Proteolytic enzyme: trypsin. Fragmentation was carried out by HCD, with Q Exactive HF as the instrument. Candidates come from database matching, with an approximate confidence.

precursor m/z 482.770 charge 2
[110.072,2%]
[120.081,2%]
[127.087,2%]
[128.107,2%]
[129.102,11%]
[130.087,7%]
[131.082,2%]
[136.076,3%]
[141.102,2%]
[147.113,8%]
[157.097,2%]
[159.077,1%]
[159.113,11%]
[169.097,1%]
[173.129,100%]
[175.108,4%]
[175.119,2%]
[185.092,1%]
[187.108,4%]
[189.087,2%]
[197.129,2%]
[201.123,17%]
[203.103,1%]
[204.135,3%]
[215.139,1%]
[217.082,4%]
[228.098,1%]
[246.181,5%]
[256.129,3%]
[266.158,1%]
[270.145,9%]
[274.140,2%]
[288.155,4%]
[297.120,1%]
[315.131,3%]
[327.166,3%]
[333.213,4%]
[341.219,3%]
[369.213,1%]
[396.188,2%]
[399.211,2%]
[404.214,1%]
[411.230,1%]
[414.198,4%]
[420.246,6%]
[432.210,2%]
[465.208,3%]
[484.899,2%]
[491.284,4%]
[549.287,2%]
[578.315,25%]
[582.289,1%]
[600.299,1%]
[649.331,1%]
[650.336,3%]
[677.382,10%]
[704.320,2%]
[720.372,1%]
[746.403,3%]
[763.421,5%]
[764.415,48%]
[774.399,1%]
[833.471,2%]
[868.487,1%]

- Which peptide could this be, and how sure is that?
  TVSKSSLDK
Estimated confidence: almost certain, 98%

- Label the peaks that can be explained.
  147.113 -> y(1), 549.287 -> y(5), 677.382 -> y(6), 764.415 -> y(7), 201.123 -> b(2), 288.155 -> b(3), 129.102 -> y(1)-H2O, 130.087 -> y(1)-NH3, 746.403 -> y(7)-H2O, 270.145 -> b(3)-H2O, 173.129 -> a(2), 159.113 -> int VS-CO, 169.097 -> int VS-H2O, 187.108 -> int VS

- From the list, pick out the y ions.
  y1, y5, y6 and y7.

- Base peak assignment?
  m/z 173.129 is due to a(2), that is, the first 2 residues (TV), charge 1+, minus CO.

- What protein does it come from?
  Uncharacterized protein (At1g24160, A0A654EEG3, Arabidopsis thaliana), residues 530 to 538 (not unique: other genes encoding it, 3).

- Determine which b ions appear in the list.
  b2 and b3.